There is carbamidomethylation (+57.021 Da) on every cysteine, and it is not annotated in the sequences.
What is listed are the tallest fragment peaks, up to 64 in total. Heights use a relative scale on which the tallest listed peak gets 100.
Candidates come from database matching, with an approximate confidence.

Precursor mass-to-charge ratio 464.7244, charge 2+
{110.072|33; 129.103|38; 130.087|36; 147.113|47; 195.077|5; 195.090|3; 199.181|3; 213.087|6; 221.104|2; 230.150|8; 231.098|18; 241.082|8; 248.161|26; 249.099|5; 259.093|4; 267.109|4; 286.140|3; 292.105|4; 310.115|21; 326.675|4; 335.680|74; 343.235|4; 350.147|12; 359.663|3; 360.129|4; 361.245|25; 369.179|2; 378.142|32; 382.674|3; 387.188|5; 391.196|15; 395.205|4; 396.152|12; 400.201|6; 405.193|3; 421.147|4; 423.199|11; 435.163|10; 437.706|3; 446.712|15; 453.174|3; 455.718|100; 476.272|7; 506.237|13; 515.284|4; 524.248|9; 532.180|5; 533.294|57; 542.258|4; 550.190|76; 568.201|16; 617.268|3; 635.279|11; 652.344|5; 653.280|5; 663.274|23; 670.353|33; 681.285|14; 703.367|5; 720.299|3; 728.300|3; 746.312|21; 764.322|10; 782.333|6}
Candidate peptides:
  EEHGDLTK (0.99)
Theoretical neutral mass: 927.4298 Da
Organism: Homo sapiens
Order not shown by the fragments: none
Matched peaks: 147.11 = y1, 248.16 = y2, 361.25 = y3, 476.27 = y4, 533.29 = y5, 670.35 = y6, 335.68 = y6++, 400.20 = y7++, 259.09 = b2, 396.15 = b3, 453.17 = b4, 568.20 = b5, 681.29 = b6, 782.33 = b7, 129.10 = y1-H2O, 130.09 = y1-NH3, 230.15 = y2-H2O, 343.24 = y3-H2O, 515.28 = y5-H2O, 652.34 = y6-H2O, 326.68 = y6-H2O++, 391.20 = y7-H2O++, 241.08 = b2-H2O, 378.14 = b3-H2O, 435.16 = b4-H2O, 550.19 = b5-H2O, 663.27 = b6-H2O, 764.32 = b7-H2O, 231.10 = a2, 455.72 = p-H2O++, 195.09 = HG internal, 249.10 = EH-H2O internal, 267.11 = EH internal, 286.14 = GDL internal, 310.12 = HGD internal, 387.19 = GDLT internal, 423.20 = HGDL internal, 110.07 = imm. H

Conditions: In terms of species, the sample is from Homo sapiens. Ion dissociation was performed by HCD.